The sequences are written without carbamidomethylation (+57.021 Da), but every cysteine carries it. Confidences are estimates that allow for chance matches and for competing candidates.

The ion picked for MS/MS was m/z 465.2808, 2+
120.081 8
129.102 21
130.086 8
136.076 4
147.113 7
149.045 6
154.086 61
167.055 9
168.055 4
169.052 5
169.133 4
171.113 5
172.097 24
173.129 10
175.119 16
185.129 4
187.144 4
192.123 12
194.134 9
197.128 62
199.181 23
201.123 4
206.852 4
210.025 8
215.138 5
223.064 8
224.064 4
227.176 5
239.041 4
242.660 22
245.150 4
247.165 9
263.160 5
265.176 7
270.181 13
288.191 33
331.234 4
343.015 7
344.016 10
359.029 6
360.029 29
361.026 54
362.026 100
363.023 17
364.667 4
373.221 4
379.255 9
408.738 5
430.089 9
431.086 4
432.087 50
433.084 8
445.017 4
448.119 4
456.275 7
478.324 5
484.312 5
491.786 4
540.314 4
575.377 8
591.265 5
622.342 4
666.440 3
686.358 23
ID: LISSRPTR, very weak, 30%
Measured neutral mass: 928.547 Da
Annotated peaks:
120.081 8 n/a
129.102 21 n/a
130.086 8 n/a
136.076 4 n/a
147.113 7 n/a
149.045 6 n/a
154.086 61 n/a
167.055 9 n/a
168.055 4 n/a
169.052 5 n/a
169.133 4 n/a
171.113 5 n/a
172.097 24 n/a
173.129 10 n/a
175.119 16 y1
185.129 4 n/a
187.144 4 n/a
192.123 12 n/a
194.134 9 n/a
197.128 62 n/a
199.181 23 a2
201.123 4 n/a
206.852 4 n/a
210.025 8 n/a
215.138 5 n/a
223.064 8 n/a
224.064 4 n/a
227.176 5 b2
239.041 4 n/a
242.660 22 n/a
245.150 4 n/a
247.165 9 n/a
263.160 5 n/a
265.176 7 n/a
270.181 13 n/a
288.191 33 n/a
331.234 4 n/a
343.015 7 n/a
344.016 10 n/a
359.029 6 n/a
360.029 29 n/a
361.026 54 n/a
362.026 100 n/a
363.023 17 n/a
364.667 4 n/a
373.221 4 y3
379.255 9 n/a
408.738 5 y7 2+
430.089 9 n/a
431.086 4 n/a
432.087 50 n/a
433.084 8 n/a
445.017 4 n/a
448.119 4 n/a
456.275 7 p-H2O 2+
478.324 5 n/a
484.312 5 n/a
491.786 4 n/a
540.314 4 b5-NH3
575.377 8 n/a
591.265 5 n/a
622.342 4 n/a
666.440 3 n/a
686.358 23 y6-NH3

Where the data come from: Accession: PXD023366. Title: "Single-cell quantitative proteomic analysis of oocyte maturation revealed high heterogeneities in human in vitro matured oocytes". Taxonomy: Homo sapiens. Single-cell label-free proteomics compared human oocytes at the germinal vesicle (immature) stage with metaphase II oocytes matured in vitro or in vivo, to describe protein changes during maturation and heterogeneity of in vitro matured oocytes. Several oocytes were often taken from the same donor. The sample: material: oocyte (single cell); time: germinal vesicle stage; treatment: none (immature). Proteolysis: trypsin. These are HCD spectra acquired on Q Exactive HF.